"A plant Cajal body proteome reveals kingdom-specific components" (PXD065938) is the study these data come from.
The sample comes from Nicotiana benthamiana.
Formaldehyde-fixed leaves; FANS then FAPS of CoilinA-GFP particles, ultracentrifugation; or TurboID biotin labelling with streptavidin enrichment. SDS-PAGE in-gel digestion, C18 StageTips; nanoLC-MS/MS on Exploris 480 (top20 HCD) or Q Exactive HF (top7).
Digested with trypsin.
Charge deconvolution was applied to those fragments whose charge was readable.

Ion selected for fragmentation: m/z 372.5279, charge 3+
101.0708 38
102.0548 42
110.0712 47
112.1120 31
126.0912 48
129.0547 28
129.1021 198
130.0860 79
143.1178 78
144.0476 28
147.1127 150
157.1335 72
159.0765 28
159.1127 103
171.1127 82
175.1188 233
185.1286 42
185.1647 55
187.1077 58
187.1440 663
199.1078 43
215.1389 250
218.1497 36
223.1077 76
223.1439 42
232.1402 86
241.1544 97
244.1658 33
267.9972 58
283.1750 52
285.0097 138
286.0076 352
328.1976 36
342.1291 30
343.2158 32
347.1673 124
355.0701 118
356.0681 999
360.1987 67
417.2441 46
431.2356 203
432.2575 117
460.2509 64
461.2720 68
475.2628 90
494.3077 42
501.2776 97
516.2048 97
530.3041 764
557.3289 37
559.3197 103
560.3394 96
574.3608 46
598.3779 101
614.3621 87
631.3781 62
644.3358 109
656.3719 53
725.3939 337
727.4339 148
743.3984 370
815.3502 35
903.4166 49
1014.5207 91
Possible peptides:
  TPEDQKLER - good, 90%
PTMs: none
Precursor error: +0.0 ppm
Intensity explained: 8%
Bonds covered: 4 of 8
Neutral mass: 1114.562 Da
Order not shown by the fragments: E3-K6, L7-E8
Ion assignments: 101.0708 (immonium Q), 102.0548 (immonium E), 171.1127 (a2), 175.1188 (y1), 199.1078 (b2), 328.1976 (y5-H2O²⁺), 417.2441 (y3), 656.3719 (y5-NH3), 1014.5207 (y8)